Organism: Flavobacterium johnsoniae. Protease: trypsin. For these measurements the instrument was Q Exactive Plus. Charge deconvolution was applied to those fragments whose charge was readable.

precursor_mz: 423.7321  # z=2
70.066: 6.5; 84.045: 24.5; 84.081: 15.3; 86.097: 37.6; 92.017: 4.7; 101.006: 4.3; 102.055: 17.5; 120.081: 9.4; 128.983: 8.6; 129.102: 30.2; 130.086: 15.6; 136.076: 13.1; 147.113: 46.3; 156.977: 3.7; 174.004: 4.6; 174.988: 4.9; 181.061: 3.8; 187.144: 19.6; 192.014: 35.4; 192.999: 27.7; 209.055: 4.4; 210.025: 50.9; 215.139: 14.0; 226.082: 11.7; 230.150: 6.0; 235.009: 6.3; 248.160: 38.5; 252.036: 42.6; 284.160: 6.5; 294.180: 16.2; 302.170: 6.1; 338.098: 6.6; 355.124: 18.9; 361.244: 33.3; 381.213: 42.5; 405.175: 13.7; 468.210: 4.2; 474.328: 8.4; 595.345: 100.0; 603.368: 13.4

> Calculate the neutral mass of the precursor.
It comes to 845.450 Da, via (m/z − 1.00728) × 2.

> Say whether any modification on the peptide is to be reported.
No, there is none to report.

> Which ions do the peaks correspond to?
147.11 [y1], 248.16 [y2], 361.24 [y3], 474.33 [y4], 603.37 [y5], 129.10 [y1-H2O], 130.09 [y1-NH3], 230.15 [y2-H2O], 226.08 [b2-H2O], 355.12 [b3-H2O], 468.21 [b4-H2O], 102.06 [a1], 84.05 [E-H2O immonium], 84.08 [K-NH3 immonium], 86.10 [L/I immonium]

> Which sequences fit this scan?
ENELLTK
Probability correct: 0.99

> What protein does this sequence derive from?
Uncharacterized protein (BKM63_19670, A0A1J7C3A5), residues 481 to 487.

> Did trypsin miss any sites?
Missed cleavages: none.

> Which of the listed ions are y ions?
y1, y2, y3, y4 and y5.